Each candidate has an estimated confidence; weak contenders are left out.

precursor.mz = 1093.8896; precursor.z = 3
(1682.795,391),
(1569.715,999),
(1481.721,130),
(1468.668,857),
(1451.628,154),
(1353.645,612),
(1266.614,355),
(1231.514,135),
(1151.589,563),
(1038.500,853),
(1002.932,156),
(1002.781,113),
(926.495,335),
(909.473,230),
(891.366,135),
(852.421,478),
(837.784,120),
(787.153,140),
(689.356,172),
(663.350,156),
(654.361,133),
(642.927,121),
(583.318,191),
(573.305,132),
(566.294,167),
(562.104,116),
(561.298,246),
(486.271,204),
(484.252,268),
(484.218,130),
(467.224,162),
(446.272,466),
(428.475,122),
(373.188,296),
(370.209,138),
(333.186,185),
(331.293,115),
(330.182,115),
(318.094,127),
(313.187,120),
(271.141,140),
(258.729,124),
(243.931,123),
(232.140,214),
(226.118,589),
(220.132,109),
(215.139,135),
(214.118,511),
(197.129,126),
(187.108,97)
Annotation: 232.14 = y2 +GR, 333.19 = y3 +T, 446.27 = y4 +I, 561.30 = y5 +D, 689.36 = y6 +Q, 852.42 = y7 +Y, 1038.50 = y8 +W, 1266.61 = y10 +DI, 1353.65 = y11 +S, 1468.67 = y12 +N(deam), 1569.72 = y13 +T, 1682.80 = y14 +L, 214.12 = b2 +VN, 313.19 = b3 +V, 370.21 = b4 +G, 484.25 = b5 +N, 583.32 = b6 +V, 926.50 = b9 +TLE, 467.22 = b5-17, 566.29 = b6-17, 909.47 = b9-17, 187.11 = int. SV, 197.13 = int. TL-18, 215.14 = int. TL, 226.12 = int. PQ, 271.14 = int. NVG, 318.09 = int. N(deam)SD, 373.19 = int. PQF, 486.27 = int. PQFL, 573.31 = int. PQFLS
Leading candidate: VNVGNVTLEPQFLSVLTN(deam)SDIWYQDITGR, 0.99
Modifications: deamidation on N18
Molecular formula: C147H227N37O48
Calculated monoisotopic mass: 3278.6459 Da
Mass error: +0.3 ppm
Intensity explained: 76%
From protein: Uncharacterized protein (CT1804, Q8KBI3)
Species: Chlorobaculum tepidum

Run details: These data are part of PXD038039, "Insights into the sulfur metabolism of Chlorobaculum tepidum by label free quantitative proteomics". In terms of species, the sample is from Chlorobaculum tepidum TLS. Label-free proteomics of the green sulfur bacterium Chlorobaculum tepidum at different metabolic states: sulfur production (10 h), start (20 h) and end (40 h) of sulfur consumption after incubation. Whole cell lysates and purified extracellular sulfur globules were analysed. Enzyme used for proteolysis: trypsin. Ions fragmented via HCD.